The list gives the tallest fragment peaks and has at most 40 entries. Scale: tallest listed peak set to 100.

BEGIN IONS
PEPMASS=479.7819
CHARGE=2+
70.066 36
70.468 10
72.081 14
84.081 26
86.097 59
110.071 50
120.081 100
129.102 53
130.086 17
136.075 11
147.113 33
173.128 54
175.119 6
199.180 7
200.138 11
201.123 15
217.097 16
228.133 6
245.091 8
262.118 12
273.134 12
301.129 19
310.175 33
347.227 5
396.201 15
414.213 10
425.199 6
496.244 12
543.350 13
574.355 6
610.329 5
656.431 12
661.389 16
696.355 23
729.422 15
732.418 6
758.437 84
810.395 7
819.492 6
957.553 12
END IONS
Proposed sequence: GVDLVISQK
Match confidence: fairly high
Modified residues: none
Chemical formula: C42H75N11O14
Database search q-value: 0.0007
Protein: TonB-dependent receptor, plug (Fjoh_1490, A5FJU2)
Protein positions: 746-754
Fragment matches: 72.081 -> Imm-V | 84.081 -> Imm-K-NH3 | 86.097 -> Imm-L/I | 129.102 -> a(2) | 130.086 -> y(1)-NH3 | 147.113 -> y(1) | 574.355 -> y(5)

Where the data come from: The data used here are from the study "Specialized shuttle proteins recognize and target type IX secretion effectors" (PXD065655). The material is from Flavobacterium johnsoniae. Sample conditions: strain: CJ1827 (streptomycin-resistant derivative of ATCC 17061); material: cell lysate; medium: Casitone Yeast Extract (CYE); extract: anti-GFP co-immunoprecipitation after DSSO cross-linking. The proteins were cleaved with trypsin. Instrument: Q Exactive Plus. The software merged each recognised isotope cluster into one peak at charge 1.